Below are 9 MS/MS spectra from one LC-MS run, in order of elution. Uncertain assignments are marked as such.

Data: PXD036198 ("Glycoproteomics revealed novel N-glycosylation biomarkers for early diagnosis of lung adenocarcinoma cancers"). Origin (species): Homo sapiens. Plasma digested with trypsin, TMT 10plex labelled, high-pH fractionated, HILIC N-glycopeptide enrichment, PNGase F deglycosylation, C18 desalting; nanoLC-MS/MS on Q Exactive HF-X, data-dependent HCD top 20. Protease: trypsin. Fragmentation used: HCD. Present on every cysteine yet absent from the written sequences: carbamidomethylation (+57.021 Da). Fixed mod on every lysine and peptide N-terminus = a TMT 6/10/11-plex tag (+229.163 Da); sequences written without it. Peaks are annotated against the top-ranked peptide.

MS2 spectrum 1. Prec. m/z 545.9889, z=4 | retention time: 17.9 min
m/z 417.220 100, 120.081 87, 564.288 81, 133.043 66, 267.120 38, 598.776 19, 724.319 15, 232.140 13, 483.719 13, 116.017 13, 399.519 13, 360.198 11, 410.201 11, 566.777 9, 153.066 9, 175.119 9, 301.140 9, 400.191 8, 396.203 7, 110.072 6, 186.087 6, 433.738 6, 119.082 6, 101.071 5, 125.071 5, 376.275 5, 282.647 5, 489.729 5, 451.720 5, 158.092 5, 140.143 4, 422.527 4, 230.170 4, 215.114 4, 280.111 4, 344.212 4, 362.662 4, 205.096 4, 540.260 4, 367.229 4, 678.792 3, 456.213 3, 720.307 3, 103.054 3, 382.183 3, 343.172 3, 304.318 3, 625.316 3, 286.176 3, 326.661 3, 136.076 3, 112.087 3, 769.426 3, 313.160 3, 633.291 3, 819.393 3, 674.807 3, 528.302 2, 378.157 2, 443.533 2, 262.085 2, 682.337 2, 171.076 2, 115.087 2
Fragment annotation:
mz,ion
175.12,y1
232.14,y2
360.20,y3
417.22,y4
564.29,y5
282.65,y5^2
724.32,y6
362.66,y6^2
367.23,b1
625.32,b3
313.16,b3^2
682.34,b4
819.39,b5
410.20,b5^2
483.72,b6^2
540.26,b7^2
158.09,y1-NH3
215.11,y2-NH3
343.17,y3-NH3
400.19,y4-NH3
186.09,internal GQ
205.10,internal FG
262.09,internal CT
101.07,imm(Q)
110.07,imm(H)
112.09,imm(R-NH3)
120.08,imm(F)
133.04,imm(C(cam))
230.17,intact tag
Likeliest peptide: HEEGHM[Oxidation]LN[Deamidated]CTCFGQGR isolated at M+2 (confidence 0.55) / HEEGHM[Oxidation]LNCTCFGQGR isolated at M+3 (confidence 0.35)
A deamidated peptide is hard to tell from a heavier isotope of the unmodified one.

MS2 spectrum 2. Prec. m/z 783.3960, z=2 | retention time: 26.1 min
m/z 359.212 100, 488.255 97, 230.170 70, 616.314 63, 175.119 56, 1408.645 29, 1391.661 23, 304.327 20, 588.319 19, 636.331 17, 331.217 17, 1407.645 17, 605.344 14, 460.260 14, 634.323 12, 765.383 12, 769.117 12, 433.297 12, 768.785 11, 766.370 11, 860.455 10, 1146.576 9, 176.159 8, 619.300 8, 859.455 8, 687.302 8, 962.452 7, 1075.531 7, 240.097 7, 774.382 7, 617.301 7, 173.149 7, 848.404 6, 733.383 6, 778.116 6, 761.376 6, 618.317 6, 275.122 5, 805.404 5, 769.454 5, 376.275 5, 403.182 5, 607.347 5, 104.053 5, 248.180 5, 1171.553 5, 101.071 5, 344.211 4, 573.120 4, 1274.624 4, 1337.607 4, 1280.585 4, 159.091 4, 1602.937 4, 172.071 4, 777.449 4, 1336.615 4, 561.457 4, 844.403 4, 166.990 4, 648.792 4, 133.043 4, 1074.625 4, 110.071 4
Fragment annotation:
mz,ion
175.12,y1
488.26,y4
344.21,b2
761.38,b6
848.40,b7
962.45,b9
1075.53,b10
1146.58,b11
1274.62,b12
733.38,a6
101.07,imm(Q)
159.09,imm(W)
230.17,intact tag
Likeliest peptide: GGSSGWSGGLAQNR isolated at M+3 (confidence 0.95)

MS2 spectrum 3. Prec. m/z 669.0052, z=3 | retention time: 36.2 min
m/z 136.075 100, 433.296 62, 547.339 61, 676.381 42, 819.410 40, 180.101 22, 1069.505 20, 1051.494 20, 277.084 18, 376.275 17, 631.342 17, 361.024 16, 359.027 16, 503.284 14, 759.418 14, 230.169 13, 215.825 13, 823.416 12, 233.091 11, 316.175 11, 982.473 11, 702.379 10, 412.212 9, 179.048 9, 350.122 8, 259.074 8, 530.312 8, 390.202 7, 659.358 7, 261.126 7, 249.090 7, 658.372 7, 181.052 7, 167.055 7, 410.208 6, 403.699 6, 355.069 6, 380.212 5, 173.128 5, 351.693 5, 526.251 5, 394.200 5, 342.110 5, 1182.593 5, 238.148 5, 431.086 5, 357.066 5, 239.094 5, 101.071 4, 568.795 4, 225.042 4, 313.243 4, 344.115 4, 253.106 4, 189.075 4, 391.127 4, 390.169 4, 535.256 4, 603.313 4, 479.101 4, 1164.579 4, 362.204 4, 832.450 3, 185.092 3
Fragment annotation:
mz,ion
376.28,y1
433.30,y2
547.34,y3
676.38,y4
823.42,y5
412.21,y5^2
390.20,b1
503.28,b2
631.34,b3
702.38,b4
530.31,y3-NH3
658.37,y4-H2O
659.36,y4-NH3
759.42,y5-CH4SO
380.21,y5-CH4SO^2
403.70,y5-NH3^2
362.20,a1
249.09,internal M[Oxidation]E-CO
259.07,internal M[Oxidation]E-H2O
261.13,internal LM[Oxidation]
277.08,internal M[Oxidation]E
390.17,internal LM[Oxidation]E
391.13,internal M[Oxidation]EN
101.07,imm(Q)
136.08,imm(Y)
230.17,intact tag
Likeliest peptide: CIQAN[Deamidated]YSLM[Oxidation]ENGK isolated at M+2 (confidence 0.65) / CIQANYSLM[Oxidation]ENGK isolated at M+3 (confidence 0.25)
A deamidated peptide is hard to tell from a heavier isotope of the unmodified one.

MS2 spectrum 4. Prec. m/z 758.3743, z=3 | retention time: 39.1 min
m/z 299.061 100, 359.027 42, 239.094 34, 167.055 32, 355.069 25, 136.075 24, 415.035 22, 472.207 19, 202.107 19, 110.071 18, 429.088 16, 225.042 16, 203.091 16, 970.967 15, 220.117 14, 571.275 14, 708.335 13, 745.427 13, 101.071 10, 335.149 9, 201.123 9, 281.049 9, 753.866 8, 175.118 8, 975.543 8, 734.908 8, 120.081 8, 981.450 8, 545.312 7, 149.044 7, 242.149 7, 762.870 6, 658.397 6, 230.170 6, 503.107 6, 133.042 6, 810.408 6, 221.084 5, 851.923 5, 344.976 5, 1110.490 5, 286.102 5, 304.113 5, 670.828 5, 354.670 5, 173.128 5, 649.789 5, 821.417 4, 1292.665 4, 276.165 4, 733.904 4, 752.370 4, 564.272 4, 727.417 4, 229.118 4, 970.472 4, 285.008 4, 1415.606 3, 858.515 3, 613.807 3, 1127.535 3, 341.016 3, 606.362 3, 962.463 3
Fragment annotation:
mz,ion
175.12,y1
335.15,y2
472.21,y3
571.28,y4
708.34,y5
354.67,y5^2
821.42,y6
981.45,y7
1110.49,y8
649.79,y10^2
545.31,b3
658.40,b4
745.43,b5
858.52,b6
727.42,b5-H2O
110.07,imm(H)
133.04,imm(C(cam))
230.17,intact tag
Likeliest peptide: LSDLSINSTECLHVHCR isolated at M+3 (confidence 0.55) / LSDLSIN[Deamidated]STECLHVHCR isolated at M+2 (confidence 0.45)
A deamidated peptide is hard to tell from a heavier isotope of the unmodified one.

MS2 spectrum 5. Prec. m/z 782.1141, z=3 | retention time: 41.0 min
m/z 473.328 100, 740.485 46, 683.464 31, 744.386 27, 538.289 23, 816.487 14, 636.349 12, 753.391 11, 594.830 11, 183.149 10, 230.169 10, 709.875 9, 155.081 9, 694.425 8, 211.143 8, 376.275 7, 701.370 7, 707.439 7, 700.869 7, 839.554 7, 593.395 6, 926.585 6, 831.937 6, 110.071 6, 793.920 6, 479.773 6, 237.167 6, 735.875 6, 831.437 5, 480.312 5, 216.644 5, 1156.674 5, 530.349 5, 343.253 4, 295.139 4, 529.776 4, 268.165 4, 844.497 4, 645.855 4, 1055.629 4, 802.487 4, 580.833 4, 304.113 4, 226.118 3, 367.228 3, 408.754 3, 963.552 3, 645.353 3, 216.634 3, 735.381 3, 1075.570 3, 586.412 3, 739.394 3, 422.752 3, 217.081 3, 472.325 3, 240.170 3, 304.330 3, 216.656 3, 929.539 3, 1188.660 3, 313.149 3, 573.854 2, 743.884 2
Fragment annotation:
mz,ion
376.28,y1
473.33,y2
237.17,y2^2
586.41,y3
683.46,y4
740.49,y5
839.55,y6
926.59,y7
1055.63,y8
1156.67,y9
343.25,b1
480.31,b2
593.40,b3
707.44,b4
844.50,b5
422.75,b5^2
479.77,b6^2
155.08,internal GP
183.15,internal PL-CO
211.14,internal PL
217.08,internal ES
268.17,internal GPL
110.07,imm(H)
230.17,intact tag
Likeliest peptide: LHINHNNLTESVGPLPK isolated at M+3 (confidence 0.65) / LHINHNN[Deamidated]LTESVGPLPK isolated at M+2 (confidence 0.30)
A deamidated peptide is hard to tell from a heavier isotope of the unmodified one.

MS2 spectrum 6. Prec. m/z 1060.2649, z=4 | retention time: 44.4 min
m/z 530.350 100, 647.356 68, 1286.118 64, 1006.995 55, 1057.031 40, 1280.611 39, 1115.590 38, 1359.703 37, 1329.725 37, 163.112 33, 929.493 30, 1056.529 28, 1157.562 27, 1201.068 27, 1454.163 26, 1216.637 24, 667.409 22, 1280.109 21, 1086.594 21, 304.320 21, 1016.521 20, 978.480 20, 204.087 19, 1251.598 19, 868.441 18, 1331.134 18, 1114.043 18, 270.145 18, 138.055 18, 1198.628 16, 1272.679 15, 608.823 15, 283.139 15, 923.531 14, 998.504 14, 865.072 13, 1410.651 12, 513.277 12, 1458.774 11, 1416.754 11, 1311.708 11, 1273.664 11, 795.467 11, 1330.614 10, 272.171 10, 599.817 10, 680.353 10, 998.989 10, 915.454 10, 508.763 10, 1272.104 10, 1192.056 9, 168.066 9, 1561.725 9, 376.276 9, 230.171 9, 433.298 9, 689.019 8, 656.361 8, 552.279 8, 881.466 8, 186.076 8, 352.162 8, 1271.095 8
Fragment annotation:
mz,ion
376.28,y1
433.30,y2
530.35,y3
667.41,y4
795.47,y5
923.53,y6
1086.59,y7
1272.68,y8
1359.70,y9
680.35,y9^2
1458.77,y10
868.44,y12^2
978.48,y14^2
1007.00,y15^2
1056.53,y16^2
1114.04,y17^2
1157.56,y18^2
1201.07,y19^2
1251.60,y20^2
1280.11,y21^2
1410.65,y23^2
1454.16,y24^2
647.36,b5
929.49,b8
1016.52,b9
1115.59,b10
1216.64,b11
1329.73,b12
1416.75,b13
1271.10,y21-H2O^2
998.50,b9-H2O
1198.63,b11-H2O
1311.71,b12-H2O
283.14,internal PGQ
230.17,intact tag
1057.03,y16^2 13C
1280.61,y21^2 13C
Likeliest peptide: SVSGSPGQSVTISCTGTSSDVGGYNYVSWYQQHPGK isolated at M+2 (confidence 0.99)

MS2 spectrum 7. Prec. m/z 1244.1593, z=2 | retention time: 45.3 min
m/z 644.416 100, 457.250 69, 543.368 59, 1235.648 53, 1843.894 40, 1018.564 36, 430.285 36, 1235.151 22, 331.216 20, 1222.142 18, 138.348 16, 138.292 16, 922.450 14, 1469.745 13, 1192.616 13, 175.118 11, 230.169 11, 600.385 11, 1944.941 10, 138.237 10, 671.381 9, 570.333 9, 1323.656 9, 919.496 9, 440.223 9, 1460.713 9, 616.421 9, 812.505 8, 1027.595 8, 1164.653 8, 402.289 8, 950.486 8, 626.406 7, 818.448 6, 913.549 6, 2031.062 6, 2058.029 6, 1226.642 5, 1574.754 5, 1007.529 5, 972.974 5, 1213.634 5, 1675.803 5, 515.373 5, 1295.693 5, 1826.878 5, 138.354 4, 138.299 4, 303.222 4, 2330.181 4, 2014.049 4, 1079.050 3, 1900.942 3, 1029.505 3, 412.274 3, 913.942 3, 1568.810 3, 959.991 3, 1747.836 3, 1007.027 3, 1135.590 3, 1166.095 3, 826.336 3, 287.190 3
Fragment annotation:
mz,ion
175.12,y1
457.25,y4
570.33,y5
671.38,y6
818.45,y7
919.50,y8
1018.56,y9
331.22,b1
430.29,b2
543.37,b3
644.42,b4
812.51,b6
913.55,b7
1027.60,b8
1164.65,b9
1295.69,b10
440.22,y4-NH3
412.27,b2-H2O
626.41,b4-H2O
303.22,a1
402.29,a2
515.37,a3
616.42,a4
230.17,intact tag
Likeliest peptide: TVLTPATNHMGN[Deamidated]VTFTIPANR isolated at M+2 (confidence 0.85) / something unlisted (confidence 0.15)

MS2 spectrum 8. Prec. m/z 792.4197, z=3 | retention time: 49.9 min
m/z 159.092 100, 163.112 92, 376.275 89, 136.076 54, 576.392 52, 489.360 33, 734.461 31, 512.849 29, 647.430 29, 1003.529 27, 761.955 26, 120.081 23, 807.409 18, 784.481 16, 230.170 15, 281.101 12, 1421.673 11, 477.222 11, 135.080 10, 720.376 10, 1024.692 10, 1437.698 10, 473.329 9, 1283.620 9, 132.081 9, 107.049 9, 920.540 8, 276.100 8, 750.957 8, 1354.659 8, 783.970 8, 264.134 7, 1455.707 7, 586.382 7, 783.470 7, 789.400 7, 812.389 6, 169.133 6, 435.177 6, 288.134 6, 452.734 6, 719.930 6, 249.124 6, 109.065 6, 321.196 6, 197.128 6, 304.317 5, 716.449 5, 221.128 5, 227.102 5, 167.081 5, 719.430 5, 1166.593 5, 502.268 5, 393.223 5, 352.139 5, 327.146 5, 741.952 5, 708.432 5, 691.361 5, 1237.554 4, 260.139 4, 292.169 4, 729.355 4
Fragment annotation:
mz,ion
376.28,y1
489.36,y2
576.39,y3
647.43,y4
734.46,y5
920.54,y6
720.38,b4
807.41,b5
1003.53,b7
1166.59,b8
716.45,y5-H2O
789.40,b5-H2O
169.13,internal PV-CO
197.13,internal PV
260.14,internal TW-CO
288.13,internal TW
120.08,imm(F)
136.08,imm(Y)
159.09,imm(W)
230.17,intact tag
Likeliest peptide: FEVDSPVYNATWSASLK isolated at M+3 (confidence 0.60) / FEVDSPVYN[Deamidated]ATWSASLK isolated at M+2 (confidence 0.40)
A deamidated peptide is hard to tell from a heavier isotope of the unmodified one.

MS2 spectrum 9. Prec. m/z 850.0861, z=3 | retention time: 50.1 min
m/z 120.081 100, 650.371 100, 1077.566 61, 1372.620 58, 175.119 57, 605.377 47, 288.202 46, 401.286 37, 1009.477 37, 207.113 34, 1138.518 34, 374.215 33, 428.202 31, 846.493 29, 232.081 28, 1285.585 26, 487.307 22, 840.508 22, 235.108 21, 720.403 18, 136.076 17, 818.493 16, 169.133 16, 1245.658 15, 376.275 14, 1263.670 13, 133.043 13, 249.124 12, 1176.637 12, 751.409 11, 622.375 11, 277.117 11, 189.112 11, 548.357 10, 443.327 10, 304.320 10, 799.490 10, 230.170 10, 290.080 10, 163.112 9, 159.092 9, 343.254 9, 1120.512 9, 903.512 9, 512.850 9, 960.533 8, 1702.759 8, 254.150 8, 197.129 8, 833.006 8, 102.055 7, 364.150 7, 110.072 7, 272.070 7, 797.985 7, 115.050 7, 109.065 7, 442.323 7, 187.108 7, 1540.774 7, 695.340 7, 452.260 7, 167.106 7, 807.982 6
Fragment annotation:
mz,ion
175.12,y1
288.20,y2
401.29,y3
548.36,y4
605.38,y5
720.40,y6
1009.48,y8
1138.52,y9
1285.59,y10
1372.62,y11
343.25,b1
487.31,b3
650.37,b4
846.49,b6
903.51,b7
960.53,b8
1120.51,y9-H2O
622.38,a4
818.49,a6
115.05,internal GG
169.13,internal PV-CO
187.11,internal VS
197.13,internal PV
207.11,internal SF-CO
235.11,internal SF
249.12,internal FE-CO
254.15,internal PVG
272.07,internal EC-H2O
277.12,internal FE
290.08,internal EC
364.15,internal SFE
102.06,imm(E)
120.08,imm(F)
133.04,imm(C(cam))
136.08,imm(Y)
230.17,intact tag
Likeliest peptide: LGSYPVGGNVSFECEDGFILR isolated at M+3 (confidence 0.55) / LGSYPVGGN[Deamidated]VSFECEDGFILR isolated at M+2 (confidence 0.40)
A deamidated peptide is hard to tell from a heavier isotope of the unmodified one.